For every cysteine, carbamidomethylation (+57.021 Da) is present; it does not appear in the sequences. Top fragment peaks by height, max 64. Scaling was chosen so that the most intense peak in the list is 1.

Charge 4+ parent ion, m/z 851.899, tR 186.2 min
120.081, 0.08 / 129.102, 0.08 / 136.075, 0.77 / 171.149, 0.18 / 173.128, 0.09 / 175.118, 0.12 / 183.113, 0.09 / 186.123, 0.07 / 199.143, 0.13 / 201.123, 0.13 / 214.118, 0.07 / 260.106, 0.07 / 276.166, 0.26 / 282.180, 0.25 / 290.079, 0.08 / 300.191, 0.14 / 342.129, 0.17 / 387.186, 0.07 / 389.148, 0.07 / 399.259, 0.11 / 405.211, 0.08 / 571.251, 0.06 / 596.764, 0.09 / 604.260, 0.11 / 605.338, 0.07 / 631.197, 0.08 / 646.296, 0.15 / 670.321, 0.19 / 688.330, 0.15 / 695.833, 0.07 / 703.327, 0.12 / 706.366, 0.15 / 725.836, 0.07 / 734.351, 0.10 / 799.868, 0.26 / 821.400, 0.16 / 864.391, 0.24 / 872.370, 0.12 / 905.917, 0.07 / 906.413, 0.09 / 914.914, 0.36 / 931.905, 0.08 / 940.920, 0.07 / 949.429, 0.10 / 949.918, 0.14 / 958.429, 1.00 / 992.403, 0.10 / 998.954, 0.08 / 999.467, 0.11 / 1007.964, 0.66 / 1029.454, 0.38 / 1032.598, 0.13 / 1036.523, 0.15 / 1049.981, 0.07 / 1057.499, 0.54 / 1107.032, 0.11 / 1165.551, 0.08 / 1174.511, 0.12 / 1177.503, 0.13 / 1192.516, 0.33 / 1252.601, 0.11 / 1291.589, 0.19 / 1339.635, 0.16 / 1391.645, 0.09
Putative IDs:
1. VTVVCEPEDYVVVSTEMQSSESKDTSLETR - 99%
Formula: C141H230N36O57S2
Share of listed intensity explained: 83%
Protein: Bifunctional purine biosynthesis protein ATIC (ATIC, P31939)
Protein positions: 142-171
Taxon: Homo sapiens
Precursor neutral mass: 3403.567 Da
Order not shown by the fragments: V1-T2, P7-D9, S20-E21, S22-K23, T25-L27
Explained peaks: 136.08 is imm Y | 171.15 is internal VV-CO | 173.13 is a2 | 175.12 is y1 | 183.11 is b2-H2O | 199.14 is internal VV | 201.12 is b2 | 260.11 is internal VC | 276.17 is y2 | 282.18 is b3-H2O | 290.08 is internal CE | 300.19 is b3 | 342.13 is internal PED | 389.15 is internal VCE | 399.26 is b4 | 405.21 is y3 | 604.26 is internal PEDYV | 670.32 is y12^2 | 688.33 is b6 | 703.33 is internal PEDYVV | 706.37 is y6 | 725.84 is y13-NH3^2 | 734.35 is y13^2 | 799.87 is y14^2 | 821.40 is y7 | 864.39 is y15^2 | 905.92 is y16-H2O^2 | 906.41 is y24^3 | 914.91 is y16^2 | 949.43 is y25^3 | 949.92 is y17-NH3^2 | 958.43 is y17^2 | 998.95 is y18-H2O^2 | 1007.96 is y18^2 | 1029.45 is b9 | 1036.52 is y9 | 1057.50 is y19^2 | 1107.03 is y20^2 | 1174.51 is b10-H2O | 1192.52 is b10 | 1252.60 is y11 | 1291.59 is b11 | 1339.64 is y12

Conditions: The sample analysed here came from Homo sapiens. Experimental condition: material: cell line; strain: OVCA433. Protease for the digest: trypsin. Method used for fragmentation: HCD.